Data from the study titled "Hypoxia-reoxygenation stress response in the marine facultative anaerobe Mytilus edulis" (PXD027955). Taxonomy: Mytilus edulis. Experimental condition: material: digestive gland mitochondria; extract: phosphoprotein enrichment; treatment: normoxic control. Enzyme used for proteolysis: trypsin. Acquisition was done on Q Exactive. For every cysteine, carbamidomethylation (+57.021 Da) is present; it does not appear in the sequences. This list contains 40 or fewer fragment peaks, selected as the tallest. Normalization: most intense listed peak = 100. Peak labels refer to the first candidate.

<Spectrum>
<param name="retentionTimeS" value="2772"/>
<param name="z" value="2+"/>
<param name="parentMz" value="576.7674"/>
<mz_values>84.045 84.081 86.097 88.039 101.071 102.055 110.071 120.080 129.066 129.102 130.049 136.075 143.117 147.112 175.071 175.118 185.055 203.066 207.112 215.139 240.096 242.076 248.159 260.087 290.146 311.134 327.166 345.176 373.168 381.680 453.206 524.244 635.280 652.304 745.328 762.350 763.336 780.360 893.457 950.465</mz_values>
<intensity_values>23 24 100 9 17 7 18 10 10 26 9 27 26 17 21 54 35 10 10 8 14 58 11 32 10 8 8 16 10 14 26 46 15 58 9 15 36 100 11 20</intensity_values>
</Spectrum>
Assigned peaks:
- y(1) +R, 175.118
- y(2) +D, 290.146
- y(3) +Y, 453.206
- y(4) +A, 524.244
- y(5) +Q, 652.304
- y(6) +Q, 780.360
- y(8) +GI, 950.465
- b(2) +DS, 203.066
- b(3) +G, 260.087
- b(4) +I, 373.168
- y(5)-NH3, 635.280
- y(6)-H2O, 762.350
- y(6)-NH3, 763.336
- y(6)-H2O^2, 381.680
- b(2)-H2O, 185.055
- b(3)-H2O, 242.076
- a(1), 88.039
- a(2), 175.071
- a(4), 345.176
- immonium Q-NH3, 84.045
- immonium L/I, 86.097
- immonium Q, 101.071
- immonium Y, 136.075
ID: DSGIQQAYDR
Chance of being right: 0.99
Formula: C47H73N15O19 | Mass error: -0.4 ppm | Intensity explained: 77% | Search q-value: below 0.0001 | Taxon: Mytilus edulis | Precursor neutral mass: 1151.520 Da